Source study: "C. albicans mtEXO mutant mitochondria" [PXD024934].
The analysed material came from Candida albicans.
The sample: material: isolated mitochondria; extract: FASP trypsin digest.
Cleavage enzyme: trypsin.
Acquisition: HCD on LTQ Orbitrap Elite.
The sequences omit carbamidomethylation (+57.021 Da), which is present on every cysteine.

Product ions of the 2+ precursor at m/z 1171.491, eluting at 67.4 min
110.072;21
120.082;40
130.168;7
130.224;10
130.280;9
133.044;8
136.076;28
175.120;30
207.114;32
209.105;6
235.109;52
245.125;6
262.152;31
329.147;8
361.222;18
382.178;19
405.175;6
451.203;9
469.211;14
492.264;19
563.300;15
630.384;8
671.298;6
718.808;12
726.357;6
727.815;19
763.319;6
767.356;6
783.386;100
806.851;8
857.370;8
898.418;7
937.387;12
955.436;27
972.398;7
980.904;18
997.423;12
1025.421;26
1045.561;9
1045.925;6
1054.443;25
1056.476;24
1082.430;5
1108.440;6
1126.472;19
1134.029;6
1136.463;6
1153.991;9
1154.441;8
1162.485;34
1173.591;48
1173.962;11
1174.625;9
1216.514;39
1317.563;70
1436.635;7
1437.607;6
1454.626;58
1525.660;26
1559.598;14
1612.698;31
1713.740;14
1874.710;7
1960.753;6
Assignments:
175.120 y1
262.152 y2
361.222 y3
492.264 y4
563.300 y5
726.357 y6
783.386 y7
898.418 y8
955.436 y9
1056.476 y10
1216.514 y11
1317.563 y12
1454.626 y13
727.815 y13²⁺
1525.660 y14
1612.698 y15
806.851 y15²⁺
1713.740 y16
857.370 y16²⁺
937.387 y17²⁺
980.904 y18²⁺
1054.443 y19²⁺
235.109 b2
382.178 b3
469.211 b4
1025.421 b9
1126.472 b10
1559.598 b14
245.125 y2-NH3
1437.607 y13-NH3
718.808 y13-H2O²⁺
972.398 y18-NH3²⁺
1045.925 y19-NH3²⁺
451.203 b4-H2O
207.114 a2
997.423 a9
1162.485 precursor-H2O²⁺
209.105 AH internal
110.072 H immonium
120.082 F immonium
133.044 C(cam) immonium
136.076 Y immonium
ID: AYFSCTSAHTCTGDGYAMVSR
How sure: confident
Calculated mass: 2340.9562 Da
Protein match: Succinate dehydrogenase [ubiquinone] flavoprotein subunit, mitochondrial (SDH12, Q5A1E8)
Species: Candida albicans
Stretches of unproven order: A1-Y2